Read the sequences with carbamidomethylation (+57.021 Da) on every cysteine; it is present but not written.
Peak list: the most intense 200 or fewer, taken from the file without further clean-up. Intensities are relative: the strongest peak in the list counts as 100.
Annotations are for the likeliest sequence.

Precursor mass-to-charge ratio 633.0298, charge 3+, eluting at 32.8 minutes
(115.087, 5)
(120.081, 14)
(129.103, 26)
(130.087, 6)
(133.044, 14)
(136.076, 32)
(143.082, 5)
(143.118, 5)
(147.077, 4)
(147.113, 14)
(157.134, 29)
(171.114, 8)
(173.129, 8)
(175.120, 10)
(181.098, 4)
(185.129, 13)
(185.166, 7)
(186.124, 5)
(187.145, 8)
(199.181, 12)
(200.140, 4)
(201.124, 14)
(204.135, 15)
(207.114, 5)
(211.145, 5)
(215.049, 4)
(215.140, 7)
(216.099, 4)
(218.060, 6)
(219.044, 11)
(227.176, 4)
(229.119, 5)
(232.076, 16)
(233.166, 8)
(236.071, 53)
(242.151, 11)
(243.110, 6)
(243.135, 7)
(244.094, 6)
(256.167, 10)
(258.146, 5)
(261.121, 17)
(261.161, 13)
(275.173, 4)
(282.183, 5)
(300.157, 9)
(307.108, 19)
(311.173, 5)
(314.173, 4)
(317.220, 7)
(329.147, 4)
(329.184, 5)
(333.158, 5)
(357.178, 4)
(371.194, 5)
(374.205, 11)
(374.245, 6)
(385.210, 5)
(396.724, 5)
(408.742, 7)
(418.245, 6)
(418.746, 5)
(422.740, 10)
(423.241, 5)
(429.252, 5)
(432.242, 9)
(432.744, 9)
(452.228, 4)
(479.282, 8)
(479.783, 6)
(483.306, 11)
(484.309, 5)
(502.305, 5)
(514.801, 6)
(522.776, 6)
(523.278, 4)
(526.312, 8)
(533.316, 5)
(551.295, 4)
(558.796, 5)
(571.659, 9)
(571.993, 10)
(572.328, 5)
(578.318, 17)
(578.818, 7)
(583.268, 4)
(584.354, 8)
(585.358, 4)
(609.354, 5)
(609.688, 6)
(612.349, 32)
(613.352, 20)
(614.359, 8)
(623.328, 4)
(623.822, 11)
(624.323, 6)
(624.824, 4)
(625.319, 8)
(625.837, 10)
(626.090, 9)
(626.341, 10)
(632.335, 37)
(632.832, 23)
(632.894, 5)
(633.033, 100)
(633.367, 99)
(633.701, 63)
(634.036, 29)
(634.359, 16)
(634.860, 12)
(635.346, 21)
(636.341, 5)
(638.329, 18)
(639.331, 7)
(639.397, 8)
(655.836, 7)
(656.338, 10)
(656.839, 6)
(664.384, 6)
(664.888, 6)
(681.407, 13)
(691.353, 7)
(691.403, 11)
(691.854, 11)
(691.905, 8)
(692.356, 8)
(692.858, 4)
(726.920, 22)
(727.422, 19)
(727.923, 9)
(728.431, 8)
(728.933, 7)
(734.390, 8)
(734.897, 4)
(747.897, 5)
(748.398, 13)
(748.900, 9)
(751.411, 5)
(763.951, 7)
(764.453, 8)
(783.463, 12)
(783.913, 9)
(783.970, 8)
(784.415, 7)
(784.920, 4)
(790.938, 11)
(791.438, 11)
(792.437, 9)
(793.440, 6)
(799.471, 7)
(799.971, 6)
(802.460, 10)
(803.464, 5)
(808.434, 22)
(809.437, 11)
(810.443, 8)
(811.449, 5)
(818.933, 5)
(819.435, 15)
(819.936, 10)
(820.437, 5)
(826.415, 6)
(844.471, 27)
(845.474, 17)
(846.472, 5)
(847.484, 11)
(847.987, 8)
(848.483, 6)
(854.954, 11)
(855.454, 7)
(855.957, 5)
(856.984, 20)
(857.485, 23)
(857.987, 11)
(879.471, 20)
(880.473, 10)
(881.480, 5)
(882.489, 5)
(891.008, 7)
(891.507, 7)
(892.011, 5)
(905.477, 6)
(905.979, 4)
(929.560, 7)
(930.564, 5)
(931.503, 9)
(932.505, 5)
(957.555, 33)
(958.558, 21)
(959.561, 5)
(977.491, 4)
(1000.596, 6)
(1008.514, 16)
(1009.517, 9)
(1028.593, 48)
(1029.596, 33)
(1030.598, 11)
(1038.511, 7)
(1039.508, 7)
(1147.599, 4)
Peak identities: {"147.113": "y1+", "204.135": "y2+", "317.220": "y3+", "664.384": "y12++", "763.951": "y14++", "799.471": "y15++", "533.316": "y15+++", "856.984": "y16++", "571.659": "y16+++", "609.354": "y17+++", "185.129": "b2+", "300.157": "b3+", "371.194": "b4+", "734.390": "b14++", "790.938": "b15++", "847.484": "b16++", "129.103": "y1-H2O+", "130.087": "y1-NH3+", "186.124": "y2-H2O+", "157.134": "a2+", "633.033": "parent+++", "571.993": "y16+++ iso1", "572.328": "y16+++ iso2", "609.688": "y17+++ iso1", "633.367": "parent+++ iso1", "633.701": "parent+++ iso2", "634.036": "parent+++ iso3", "664.888": "y12++ iso1", "734.897": "b14++ iso1", "764.453": "y14++ iso1", "791.438": "b15++ iso1", "799.971": "y15++ iso1", "847.987": "b16++ iso1", "848.483": "b16++ iso2", "857.485": "y16++ iso1", "857.987": "y16++ iso2"}
Suggested sequence: ALDAAKAETERPTLIIGK (confidence 0.90)
PTMs: none | Chemical formula: C83H145N23O27 | Bonds covered: 9 of 17 | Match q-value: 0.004 | Order taken from the database: A5-K6, A7-L14

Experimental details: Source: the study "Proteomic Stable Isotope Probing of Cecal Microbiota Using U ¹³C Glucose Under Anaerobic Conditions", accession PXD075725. Protein cleavage by trypsin. The fragmentation method was HCD, and the measurements were made on Orbitrap Fusion Lumos.